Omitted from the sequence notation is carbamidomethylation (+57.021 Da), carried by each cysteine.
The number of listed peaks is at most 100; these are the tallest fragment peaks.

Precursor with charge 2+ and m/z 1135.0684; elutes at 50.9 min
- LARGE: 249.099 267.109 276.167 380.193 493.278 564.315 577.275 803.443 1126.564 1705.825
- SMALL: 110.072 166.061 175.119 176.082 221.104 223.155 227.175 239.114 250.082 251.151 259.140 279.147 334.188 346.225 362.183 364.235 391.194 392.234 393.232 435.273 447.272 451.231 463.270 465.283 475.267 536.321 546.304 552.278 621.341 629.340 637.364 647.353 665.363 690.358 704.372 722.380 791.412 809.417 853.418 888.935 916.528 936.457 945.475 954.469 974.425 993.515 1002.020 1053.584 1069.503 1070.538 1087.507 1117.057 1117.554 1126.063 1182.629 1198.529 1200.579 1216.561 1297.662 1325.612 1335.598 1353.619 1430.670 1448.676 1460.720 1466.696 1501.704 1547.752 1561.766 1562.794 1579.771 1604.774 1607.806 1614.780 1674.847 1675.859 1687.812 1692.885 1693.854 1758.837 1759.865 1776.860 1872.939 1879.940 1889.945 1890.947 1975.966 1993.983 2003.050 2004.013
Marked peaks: y1 at 175.12, y2 at 276.17, y3 at 391.19, y4 at 577.28, y5 at 690.36, y6 at 803.44, y7 at 916.53, y8 at 1053.58, y9 at 1182.63, y10 at 1297.66, y11 at 1460.72, y12 at 1547.75, y13 at 1604.77, y14 at 1705.83, y14 2+ at 853.42, y15 at 1776.86, y15 2+ at 888.94, y16 at 1889.95, y16 2+ at 945.48, y17 2+ at 1002.02, y18 2+ at 1070.54, b2 at 267.11, b3 at 380.19, b4 at 493.28, b5 at 564.32, b6 at 665.36, b7 at 722.38, b8 at 809.42, b10 at 1087.51, b11 at 1216.56, b12 at 1353.62, b13 at 1466.70, b14 at 1579.77, b17 at 1993.98, y2-NH3 at 259.14, y14-H2O at 1687.81, y15-H2O at 1758.84, b2-H2O at 249.10, b3-H2O at 362.18, b4-H2O at 475.27, b5-H2O at 546.30, b6-H2O at 647.35, b7-H2O at 704.37, b8-H2O at 791.41, b9-H2O at 954.47, b10-H2O at 1069.50, b12-H2O at 1335.60, b13-H2O at 1448.68, b14-H2O at 1561.77, b15-H2O at 1674.85, b17-H2O at 1975.97, a2 at 239.11, a4 at 465.28, a5 at 536.32, a6 at 637.36, a12 at 1325.61, prec-H2O 2+ at 1126.06, prec-NH3 2+ at 1126.56, int. HI-CO at 223.16, int. IL at 227.18, int. HI at 251.15, int. HIL at 364.24, int. HILA at 435.27, Imm-H at 110.07, b15-H2O isotope at 1675.86, y16 isotope at 1890.95
Candidate sequences:
#1 EHILATGSYDEHILLWDTR	very strong, 99%
PTMs: none
Monoisotopic mass: 2268.1175 Da
Explained intensity: 89%
From protein: Diphthine methyltransferase (DPH7, Q9BTV6)
Measured neutral mass: 2268.122 Da

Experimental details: The sample was prepared from Homo sapiens. Digestion enzyme: trypsin. Fragmentation: HCD.